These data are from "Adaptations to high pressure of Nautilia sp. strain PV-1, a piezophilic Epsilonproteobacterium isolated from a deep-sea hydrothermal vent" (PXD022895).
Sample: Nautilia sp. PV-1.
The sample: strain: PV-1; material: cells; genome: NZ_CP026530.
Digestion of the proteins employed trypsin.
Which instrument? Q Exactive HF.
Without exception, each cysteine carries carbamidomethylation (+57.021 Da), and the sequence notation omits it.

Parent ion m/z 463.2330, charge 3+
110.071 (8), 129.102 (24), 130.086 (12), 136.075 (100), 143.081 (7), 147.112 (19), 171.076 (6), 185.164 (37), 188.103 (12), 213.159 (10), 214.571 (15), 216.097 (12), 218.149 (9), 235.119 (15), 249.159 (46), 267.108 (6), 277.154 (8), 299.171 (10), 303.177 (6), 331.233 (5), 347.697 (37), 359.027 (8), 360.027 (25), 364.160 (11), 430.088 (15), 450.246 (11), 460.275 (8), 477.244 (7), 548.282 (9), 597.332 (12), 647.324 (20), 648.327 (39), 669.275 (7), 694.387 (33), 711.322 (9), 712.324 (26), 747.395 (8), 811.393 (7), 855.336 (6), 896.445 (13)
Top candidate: YLNTSDPHELAK, 0.99
PTMs: none | Matched intensity: 61% | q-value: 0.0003 | Measured neutral mass: 1386.677 Da | Order taken from the database: Y1-L2, N3-T4, S5-D6
Peak assignments:
  136.08 imm Y
  249.16 a2
  347.70 y6++
  694.39 y6
  129.10 y1-H2O
  147.11 y1
  235.12 PH internal
  896.45 y8
  216.10 NT internal
  597.33 y5
  130.09 y1-NH3
  188.10 NT-CO internal
  364.16 PHE internal
  299.17 y5++
  218.15 y2
  548.28 PHELA internal
  460.28 y4
  110.07 imm H
  277.15 b2
  477.24 PHEL internal
  267.11 HE internal
  331.23 y3